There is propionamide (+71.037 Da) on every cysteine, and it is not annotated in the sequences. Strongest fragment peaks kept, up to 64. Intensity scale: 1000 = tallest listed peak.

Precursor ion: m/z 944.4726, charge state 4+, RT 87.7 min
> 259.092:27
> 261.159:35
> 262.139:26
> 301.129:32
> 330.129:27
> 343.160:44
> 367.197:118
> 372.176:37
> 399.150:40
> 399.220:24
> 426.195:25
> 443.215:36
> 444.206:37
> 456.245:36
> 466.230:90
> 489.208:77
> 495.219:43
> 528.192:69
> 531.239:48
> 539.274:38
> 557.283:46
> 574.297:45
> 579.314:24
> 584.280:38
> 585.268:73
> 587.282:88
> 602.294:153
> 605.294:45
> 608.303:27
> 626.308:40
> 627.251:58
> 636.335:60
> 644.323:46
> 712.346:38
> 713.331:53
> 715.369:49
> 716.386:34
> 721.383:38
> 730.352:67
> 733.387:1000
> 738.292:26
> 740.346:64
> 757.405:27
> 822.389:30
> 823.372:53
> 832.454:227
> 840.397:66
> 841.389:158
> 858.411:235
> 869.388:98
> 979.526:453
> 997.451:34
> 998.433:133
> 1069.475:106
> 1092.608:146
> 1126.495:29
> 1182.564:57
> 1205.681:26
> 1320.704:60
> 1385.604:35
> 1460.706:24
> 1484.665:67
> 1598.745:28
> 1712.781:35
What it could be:
* TSWNIQQPGEDEVLEEALSTGGLDLIFVPGLGFDK: fairly high
Modifications: none; Formula: C170H260N40O57; Theoretical neutral mass: 3773.8676 Da; Explained intensity: 72%; Bond coverage: 15 of 34; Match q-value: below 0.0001; Taxon: Bos taurus; Measured neutral mass: 3773.861 Da; Order not shown by the fragments: T1-N4, P8-E12, L14-D24, G32-F33, D34-K35
Marked peaks: 259.092 = int. EE, 261.159 = int. IF, 262.139 = y2, 301.129 = int. WN, 330.129 = int. EEA, 343.160 = int. GGLD, 367.197 = y7²⁺, 372.176 = int. LEE, 399.150 = int. PGED, 443.215 = int. LEEA, 466.230 = y4, 489.208 = b4, 528.192 = int. PGEDE, 574.297 = a5, 579.314 = y5, 584.280 = b5-H2O, 585.268 = b5-NH3, 587.282 = int. PGLGFD, 602.294 = b5, 636.335 = y6, 712.346 = b6-H2O, 713.331 = b6-NH3, 730.352 = b6, 733.387 = y7, 832.454 = y8, 840.397 = b7-H2O, 841.389 = b7-NH3, 858.411 = b7, 979.526 = y9, 1092.608 = y10, 1205.681 = y11, 1385.604 = b12, 1484.665 = b13

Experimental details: This sample is of Bos taurus origin. Experimental condition: strain: German Holstein; material: kidney cortex and medulla; medium: total mixed ration, 15% crude protein. Digestion: trypsin. Source instrument: Q Exactive HF.